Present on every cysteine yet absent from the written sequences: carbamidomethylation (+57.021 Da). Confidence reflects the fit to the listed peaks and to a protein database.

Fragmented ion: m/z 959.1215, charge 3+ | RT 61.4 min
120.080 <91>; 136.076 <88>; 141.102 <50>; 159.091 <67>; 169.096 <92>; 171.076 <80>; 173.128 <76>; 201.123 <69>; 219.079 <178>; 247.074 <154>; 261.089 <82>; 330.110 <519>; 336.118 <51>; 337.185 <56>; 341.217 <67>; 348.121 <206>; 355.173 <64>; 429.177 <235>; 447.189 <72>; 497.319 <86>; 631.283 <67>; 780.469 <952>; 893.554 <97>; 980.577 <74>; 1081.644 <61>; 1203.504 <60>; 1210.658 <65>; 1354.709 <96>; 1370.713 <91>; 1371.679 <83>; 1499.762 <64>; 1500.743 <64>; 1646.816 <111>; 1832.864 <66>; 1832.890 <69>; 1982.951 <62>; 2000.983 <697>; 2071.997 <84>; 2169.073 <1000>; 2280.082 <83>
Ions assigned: y3 (341.22), y4 (497.32), y7 (780.47), y8 (893.55), y9 (980.58), y12 (1370.71), y14 (1646.82), y15 (1832.89), y17 (2000.98), y19 (2169.07), b2 (247.07), b3 (348.12), b4 (447.19), b3-H2O (330.11), b4-H2O (429.18), a2 (219.08), PA-CO internal (141.10), PA internal (169.10), TV-CO internal (173.13), TV internal (201.12), ME internal (261.09), PAPA internal (337.19), PAW internal (355.17), PAWFE internal (631.28), F immonium (120.08), W immonium (159.09)
Proposed sequence: DMTVMEPAPAWFECETSIPSVRPPK [99%]
Mods: only the fixed ones
Mass error: +1.3 ppm
Cleavages seen: 13 of 24
Source protein: Obscurin (Obscn, A2AAJ9)
Position in protein: 2819-2843
Species: Mus musculus
Observed mass: 2874.343 Da
Order taken from the database: D1-M2, M5-E6, P7-A8, P9-A10, F12-E13, C14-T16, P19-V21, P23-K25

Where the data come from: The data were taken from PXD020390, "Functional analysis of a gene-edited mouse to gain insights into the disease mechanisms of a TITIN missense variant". This sample is of Mus musculus origin. Sample conditions: material: heart. The enzyme used for digestion was trypsin. Measurements were performed with Q Exactive as the instrument.